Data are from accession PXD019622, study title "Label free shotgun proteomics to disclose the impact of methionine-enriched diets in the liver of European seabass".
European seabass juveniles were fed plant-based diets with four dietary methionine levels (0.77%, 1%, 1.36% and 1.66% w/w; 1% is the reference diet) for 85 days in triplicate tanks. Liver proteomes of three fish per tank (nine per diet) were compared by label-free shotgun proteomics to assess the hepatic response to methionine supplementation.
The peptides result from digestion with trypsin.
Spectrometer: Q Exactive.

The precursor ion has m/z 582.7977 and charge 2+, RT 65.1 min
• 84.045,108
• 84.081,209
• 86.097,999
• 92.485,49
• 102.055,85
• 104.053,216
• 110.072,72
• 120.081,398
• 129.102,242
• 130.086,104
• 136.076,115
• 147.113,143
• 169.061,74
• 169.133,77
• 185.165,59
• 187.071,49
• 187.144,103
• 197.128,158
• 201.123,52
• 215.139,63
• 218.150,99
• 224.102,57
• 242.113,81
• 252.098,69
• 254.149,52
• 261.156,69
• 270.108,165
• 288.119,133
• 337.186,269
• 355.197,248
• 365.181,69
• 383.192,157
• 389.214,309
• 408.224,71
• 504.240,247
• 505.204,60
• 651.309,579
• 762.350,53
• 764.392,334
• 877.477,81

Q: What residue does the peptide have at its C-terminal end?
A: Lysine, i.e. K.

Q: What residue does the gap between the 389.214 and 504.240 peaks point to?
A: The residue mass of aspartate (D) is 115.027, which matches the gap of 115.026.

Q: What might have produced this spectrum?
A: EGTLLFDGNAK
Confidence in the match: 99%

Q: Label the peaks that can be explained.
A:
- E-H2O immonium, 84.045
- K-NH3 immonium, 84.081
- L/I immonium, 86.097
- a1, 102.055
- F immonium, 120.081
- y1-H2O, 129.102
- y1-NH3, 130.086
- y1, 147.113
- b2-H2O, 169.061
- b2, 187.071
- internal TL-CO, 187.144
- internal TL-H2O, 197.128
- y2-NH3, 201.123
- internal TL, 215.139
- y2, 218.150
- b3-H2O, 270.108
- b3, 288.119
- b4-H2O, 383.192
- y4, 389.214
- y5, 504.240
- y6, 651.309
- y7, 764.392
- y8, 877.477

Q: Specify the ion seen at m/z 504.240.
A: m/z 504.240 is labelled y5, which refers to the last 5 residues (DGNAK), charge 1+.